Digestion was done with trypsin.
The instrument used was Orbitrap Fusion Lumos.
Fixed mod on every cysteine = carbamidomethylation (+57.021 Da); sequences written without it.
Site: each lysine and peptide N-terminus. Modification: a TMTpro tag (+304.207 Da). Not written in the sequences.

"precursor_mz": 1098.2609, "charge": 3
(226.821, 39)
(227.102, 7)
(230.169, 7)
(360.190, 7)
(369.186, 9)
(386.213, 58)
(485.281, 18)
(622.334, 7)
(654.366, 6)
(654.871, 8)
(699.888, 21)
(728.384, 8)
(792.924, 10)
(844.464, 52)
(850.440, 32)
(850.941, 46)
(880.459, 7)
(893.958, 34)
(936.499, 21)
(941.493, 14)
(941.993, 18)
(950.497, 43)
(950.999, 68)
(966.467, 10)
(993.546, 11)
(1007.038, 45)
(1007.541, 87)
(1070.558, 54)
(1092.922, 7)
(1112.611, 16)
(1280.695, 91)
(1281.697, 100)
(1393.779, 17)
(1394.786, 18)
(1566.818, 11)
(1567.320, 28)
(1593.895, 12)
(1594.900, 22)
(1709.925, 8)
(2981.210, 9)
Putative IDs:
* STENTEKWDSLLPLPEPYVVPGGR, probability 0.99
Mass error: -0.8 ppm; Cleavages seen: 12 of 23; Neutral mass: 3291.761 Da; Residues the ladder does not order: S1-E3, N4-E6, P13-L14, P15-E16, P17-V19, P21-R24
Matched peaks: int PE 227.102; int PYV 360.190; y4-NH3 369.186; y4 386.213; y5 485.281; b3 622.334; b7^2 699.888; b8^2 792.924; y8 844.464; b9^2 850.440; b9^2 M+1 850.941; b10^2 893.958; b11-H2O^2 941.493; b11-NH3^2 941.993; b11^2 950.497; b11^2 M+1 950.999; b6 966.467; b12^2 1007.038; b12^2 M+1 1007.541; y10 1070.558; y12 1280.695; y12 M+1 1281.697; y13 1393.779; y13 M+1 1394.786; y15 1593.895; y15 M+1 1594.900